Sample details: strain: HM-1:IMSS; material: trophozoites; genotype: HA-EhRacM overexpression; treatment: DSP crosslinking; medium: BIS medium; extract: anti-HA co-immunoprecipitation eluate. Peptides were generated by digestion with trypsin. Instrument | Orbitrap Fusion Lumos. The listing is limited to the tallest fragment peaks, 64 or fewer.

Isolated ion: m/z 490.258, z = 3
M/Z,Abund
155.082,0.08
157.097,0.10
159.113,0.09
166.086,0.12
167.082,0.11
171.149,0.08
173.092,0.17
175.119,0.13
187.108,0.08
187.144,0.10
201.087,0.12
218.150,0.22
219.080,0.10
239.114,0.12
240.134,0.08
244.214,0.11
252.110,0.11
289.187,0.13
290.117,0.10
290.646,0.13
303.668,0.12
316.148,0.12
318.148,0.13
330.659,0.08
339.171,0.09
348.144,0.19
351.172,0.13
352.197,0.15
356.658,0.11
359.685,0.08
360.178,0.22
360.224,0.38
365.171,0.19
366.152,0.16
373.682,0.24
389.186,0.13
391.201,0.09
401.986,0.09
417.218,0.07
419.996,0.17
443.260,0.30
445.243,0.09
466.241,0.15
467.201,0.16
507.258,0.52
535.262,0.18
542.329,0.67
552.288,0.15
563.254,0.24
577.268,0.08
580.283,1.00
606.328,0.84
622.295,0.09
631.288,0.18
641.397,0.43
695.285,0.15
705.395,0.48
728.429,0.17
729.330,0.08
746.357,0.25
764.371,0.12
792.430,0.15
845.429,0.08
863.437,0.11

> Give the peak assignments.
218.150: y(2) +AK, 289.187: y(3) +A, 360.224: y(4) +A, 507.258: y(5) +M[Oxidation], 606.328: y(6) +V, 303.668: y(6)++, 705.395: y(7) +V, 792.430: y(8) +S, 445.243: y(9)++ +P, 352.197: b(3) +LTH, 466.241: b(4) +N, 580.283: b(5) +N, 290.646: b(5)++, 339.171: b(6)++ +P, 764.371: b(7) +S, 863.437: b(8) +V, 443.260: y(5)-CH4SO, 542.329: y(6)-CH4SO, 641.397: y(7)-CH4SO, 728.429: y(8)-CH4SO, 563.254: b(5)-NH3, 330.659: b(6)-NH3++, 746.357: b(7)-H2O, 373.682: b(7)-H2O++, 845.429: b(8)-H2O, 187.144: a(2), 552.288: a(5), 159.113: int. SV-CO, 187.108: int. SV, 219.080: int. M[Oxidation]A, 239.114: int. TH, 252.110: int. HN, 290.117: int. M[Oxidation]AA, 318.148: int. VM[Oxidation]A, 366.152: int. HNN, 389.186: int. VM[Oxidation]AA, 417.218: int. VVM[Oxidation]A, 467.201: int. THNN

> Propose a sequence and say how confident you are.
LTHNNPSVVM[Oxidation]AAAK
Match probability: 0.99

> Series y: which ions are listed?
y2, y3, y4, y5, y6, y7, y8 and y9.

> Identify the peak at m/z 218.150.
The peak at m/z 218.150 is assigned to y(2), which represents the last 2 residues (AK), charge 1+.

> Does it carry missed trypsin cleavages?
Zero.

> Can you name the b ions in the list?
b3, b4, b5, b6, b7 and b8.